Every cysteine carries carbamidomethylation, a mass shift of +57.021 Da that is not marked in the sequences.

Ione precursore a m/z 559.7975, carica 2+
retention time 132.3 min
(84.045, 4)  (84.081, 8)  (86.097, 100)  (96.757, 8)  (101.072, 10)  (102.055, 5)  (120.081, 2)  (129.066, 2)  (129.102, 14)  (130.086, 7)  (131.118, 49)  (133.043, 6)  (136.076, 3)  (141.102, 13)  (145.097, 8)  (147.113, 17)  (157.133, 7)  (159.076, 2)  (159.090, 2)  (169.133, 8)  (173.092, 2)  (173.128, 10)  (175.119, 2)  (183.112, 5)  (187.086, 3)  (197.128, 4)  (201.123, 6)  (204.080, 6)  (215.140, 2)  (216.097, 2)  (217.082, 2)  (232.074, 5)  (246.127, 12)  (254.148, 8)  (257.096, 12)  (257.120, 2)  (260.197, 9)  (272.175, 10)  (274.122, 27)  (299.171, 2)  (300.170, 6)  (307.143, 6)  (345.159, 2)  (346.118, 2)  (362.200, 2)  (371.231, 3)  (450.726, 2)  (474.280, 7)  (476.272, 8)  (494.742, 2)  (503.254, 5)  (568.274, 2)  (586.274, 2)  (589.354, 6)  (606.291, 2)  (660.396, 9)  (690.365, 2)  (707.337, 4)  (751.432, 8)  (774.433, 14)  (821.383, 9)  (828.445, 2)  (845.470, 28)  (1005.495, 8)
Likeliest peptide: LCANALSEIK
How sure: 99%
Calculated monoisotopic mass: 1117.5801 Da; Intensity explained: 61%; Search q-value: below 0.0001; Source protein: PID domain-containing protein (TRIADDRAFT_58883, B3S3X8); Protein positions: 48-57; Observed mass: 1117.580 Da; Order taken from the database: S7-E8
Explained peaks:
ion	m/z
y1	147.113
y2	260.197
y4	476.272
y5	589.354
y6	660.396
y7	774.433
y8	845.470
y9	1005.495
y9 2+	503.254
b2	274.122
b3	345.159
y1-H2O	129.102
y1-NH3	130.086
y3-H2O	371.231
y8-NH3	828.445
y9-NH3 2+	494.742
a2	246.127
internal-LS-CO	173.128
internal-LS-H2O	183.112
internal-LS	201.123
internal-CA-CO	204.080
internal-SE	217.082
internal-CA	232.074
internal-NAL	299.171
internal-CAN	346.118
immonium E-H2O	84.045
immonium K-NH3	84.081
immonium L/I	86.097
immonium E	102.055
immonium C(cam)	133.043

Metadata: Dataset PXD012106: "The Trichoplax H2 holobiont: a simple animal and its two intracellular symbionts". Sampled organism(s): Trichoplax sp. H2. Proteolysis: trypsin. How were the spectra acquired? On Q Exactive, using HCD.